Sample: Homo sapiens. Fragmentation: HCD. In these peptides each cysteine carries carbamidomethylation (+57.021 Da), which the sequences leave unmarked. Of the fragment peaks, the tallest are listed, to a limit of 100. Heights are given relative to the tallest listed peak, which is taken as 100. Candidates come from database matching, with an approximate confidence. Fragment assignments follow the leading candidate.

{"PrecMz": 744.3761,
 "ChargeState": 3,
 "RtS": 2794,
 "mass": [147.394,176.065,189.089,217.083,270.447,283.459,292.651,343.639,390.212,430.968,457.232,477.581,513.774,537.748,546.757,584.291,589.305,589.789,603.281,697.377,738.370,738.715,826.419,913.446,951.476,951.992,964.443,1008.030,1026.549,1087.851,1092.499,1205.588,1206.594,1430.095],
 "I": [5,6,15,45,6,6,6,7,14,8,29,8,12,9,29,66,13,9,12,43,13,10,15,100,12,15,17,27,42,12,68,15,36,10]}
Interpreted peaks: a2 (189.089) | b2 (217.083) | y5²⁺ (292.651) | y3 (390.212) | y8²⁺ (457.232) | y9²⁺ (513.774) | b9-H2O²⁺ (537.748) | b9²⁺ (546.757) | y5 (584.291) | y6 (697.377) | precursor-H2O³⁺ (738.370) | precursor-NH3³⁺ (738.715) | y7 (826.419) | y8 (913.446) | y16²⁺ (951.476) | b8 (964.443) | y17²⁺ (1008.030) | y9 (1026.549) | b9 (1092.499) | b10 (1205.588)
Sequences that fit:
  SELSFREDQILSELGHTNR - 99%
PTMs: none
Formula: C94H151N29O34
Mass error: +3.9 ppm
Share of listed intensity explained: 79%
Cleavages seen: 10 of 18
Source protein: LIM/homeobox protein Lhx4 (LHX4, Q969G2)
Residues the ladder does not order: S1-E2, S4-D8, G15-H16, T17-R19